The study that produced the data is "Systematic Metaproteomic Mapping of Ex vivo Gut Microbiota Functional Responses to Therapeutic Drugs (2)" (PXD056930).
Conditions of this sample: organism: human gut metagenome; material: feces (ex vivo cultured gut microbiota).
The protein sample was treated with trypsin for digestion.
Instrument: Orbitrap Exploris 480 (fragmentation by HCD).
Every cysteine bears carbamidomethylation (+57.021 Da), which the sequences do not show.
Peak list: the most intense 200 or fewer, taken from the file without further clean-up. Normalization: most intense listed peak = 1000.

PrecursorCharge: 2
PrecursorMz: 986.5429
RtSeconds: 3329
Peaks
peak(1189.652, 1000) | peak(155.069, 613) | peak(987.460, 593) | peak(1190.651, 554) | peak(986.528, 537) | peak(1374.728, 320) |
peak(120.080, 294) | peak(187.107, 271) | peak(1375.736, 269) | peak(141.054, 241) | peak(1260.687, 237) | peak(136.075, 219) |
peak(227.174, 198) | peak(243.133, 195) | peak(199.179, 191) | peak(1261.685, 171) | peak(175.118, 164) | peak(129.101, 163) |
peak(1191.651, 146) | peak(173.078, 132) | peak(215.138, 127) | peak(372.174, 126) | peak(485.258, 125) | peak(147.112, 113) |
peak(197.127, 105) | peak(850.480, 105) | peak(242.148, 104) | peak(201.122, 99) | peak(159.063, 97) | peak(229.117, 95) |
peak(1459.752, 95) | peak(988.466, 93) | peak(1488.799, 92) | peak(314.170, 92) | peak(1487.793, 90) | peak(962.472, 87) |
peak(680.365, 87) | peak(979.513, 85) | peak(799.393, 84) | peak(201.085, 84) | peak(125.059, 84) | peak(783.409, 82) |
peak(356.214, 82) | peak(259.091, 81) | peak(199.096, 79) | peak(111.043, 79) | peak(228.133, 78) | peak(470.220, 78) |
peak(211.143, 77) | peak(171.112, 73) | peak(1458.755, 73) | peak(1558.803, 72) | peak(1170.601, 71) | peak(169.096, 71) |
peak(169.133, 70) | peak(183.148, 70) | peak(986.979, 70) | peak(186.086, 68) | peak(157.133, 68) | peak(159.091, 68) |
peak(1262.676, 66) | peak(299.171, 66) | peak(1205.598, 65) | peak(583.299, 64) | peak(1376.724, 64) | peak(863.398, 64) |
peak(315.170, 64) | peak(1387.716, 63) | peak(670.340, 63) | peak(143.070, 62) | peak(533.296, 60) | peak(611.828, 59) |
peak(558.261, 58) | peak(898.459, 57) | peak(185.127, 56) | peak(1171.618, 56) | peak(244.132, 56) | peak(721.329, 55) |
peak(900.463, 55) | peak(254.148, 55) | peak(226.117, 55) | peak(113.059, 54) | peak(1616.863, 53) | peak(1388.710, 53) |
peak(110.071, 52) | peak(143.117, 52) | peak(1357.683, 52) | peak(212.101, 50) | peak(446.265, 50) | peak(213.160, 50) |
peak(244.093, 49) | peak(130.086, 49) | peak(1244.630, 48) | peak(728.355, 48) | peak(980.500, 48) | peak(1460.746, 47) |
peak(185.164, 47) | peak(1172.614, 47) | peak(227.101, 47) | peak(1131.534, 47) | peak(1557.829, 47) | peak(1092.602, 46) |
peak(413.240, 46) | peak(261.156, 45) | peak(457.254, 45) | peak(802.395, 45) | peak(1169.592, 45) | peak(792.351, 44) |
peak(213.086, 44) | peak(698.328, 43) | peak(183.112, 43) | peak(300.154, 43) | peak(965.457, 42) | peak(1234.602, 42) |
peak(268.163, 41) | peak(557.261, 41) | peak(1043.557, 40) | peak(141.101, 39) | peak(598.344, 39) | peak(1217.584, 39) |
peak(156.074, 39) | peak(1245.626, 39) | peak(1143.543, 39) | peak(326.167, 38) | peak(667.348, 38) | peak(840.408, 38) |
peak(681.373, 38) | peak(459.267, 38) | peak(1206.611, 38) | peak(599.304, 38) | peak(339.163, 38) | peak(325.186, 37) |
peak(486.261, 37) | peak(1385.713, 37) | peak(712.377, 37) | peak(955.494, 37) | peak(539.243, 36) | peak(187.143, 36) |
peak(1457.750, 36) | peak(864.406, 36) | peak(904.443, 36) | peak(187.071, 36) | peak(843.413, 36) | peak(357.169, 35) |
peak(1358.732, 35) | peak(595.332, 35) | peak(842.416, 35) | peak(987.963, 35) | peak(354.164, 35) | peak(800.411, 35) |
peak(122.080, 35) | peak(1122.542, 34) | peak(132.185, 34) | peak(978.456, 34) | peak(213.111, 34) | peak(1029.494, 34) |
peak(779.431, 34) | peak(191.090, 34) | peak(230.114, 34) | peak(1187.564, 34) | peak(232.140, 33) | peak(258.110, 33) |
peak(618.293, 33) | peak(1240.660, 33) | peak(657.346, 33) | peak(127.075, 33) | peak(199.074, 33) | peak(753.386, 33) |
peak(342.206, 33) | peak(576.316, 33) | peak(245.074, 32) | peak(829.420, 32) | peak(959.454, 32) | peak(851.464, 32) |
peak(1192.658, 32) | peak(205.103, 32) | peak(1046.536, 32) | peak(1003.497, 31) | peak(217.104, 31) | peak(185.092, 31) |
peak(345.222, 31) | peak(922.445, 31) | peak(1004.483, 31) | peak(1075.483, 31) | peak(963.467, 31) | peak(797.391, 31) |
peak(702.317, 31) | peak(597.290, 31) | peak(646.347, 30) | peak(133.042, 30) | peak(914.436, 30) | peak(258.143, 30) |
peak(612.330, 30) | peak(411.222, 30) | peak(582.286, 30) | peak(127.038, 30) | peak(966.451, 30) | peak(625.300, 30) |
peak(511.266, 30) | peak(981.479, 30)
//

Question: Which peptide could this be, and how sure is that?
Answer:
#1 LLEELNAPLEAVFSTLGR, secure

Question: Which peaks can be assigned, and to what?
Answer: 120.080 -> immonium F, 175.118 -> y1, 199.179 -> a2, 227.174 -> b2, 232.140 -> y2, 299.171 -> LNA internal, 300.154 -> EAV internal, 314.170 -> LEA internal, 345.222 -> y3, 354.164 -> LEE-H2O internal, 356.214 -> b3, 372.174 -> LEE internal, 411.222 -> APLE internal, 413.240 -> LEAV internal, 446.265 -> y4, 485.258 -> b4, 486.261 -> b4 iso1, 533.296 -> y5, 595.332 -> y11++, 598.344 -> b5, 680.365 -> y6, 681.373 -> y6 iso1, 712.377 -> b6, 779.431 -> y7, 783.409 -> b7, 800.411 -> y15-NH3++, 850.480 -> y8, 962.472 -> y9-NH3, 963.467 -> y9-NH3 iso1, 979.513 -> y9, 1092.602 -> y10, 1171.618 -> y11-H2O, 1172.614 -> y11-H2O iso1, 1189.652 -> y11, 1190.651 -> y11 iso1, 1191.651 -> y11 iso2, 1192.658 -> y11 iso3, 1260.687 -> y12, 1261.685 -> y12 iso1, 1357.683 -> y13-NH3, 1374.728 -> y13, 1375.736 -> y13 iso1, 1487.793 -> y14, 1488.799 -> y14 iso1, 1616.863 -> y15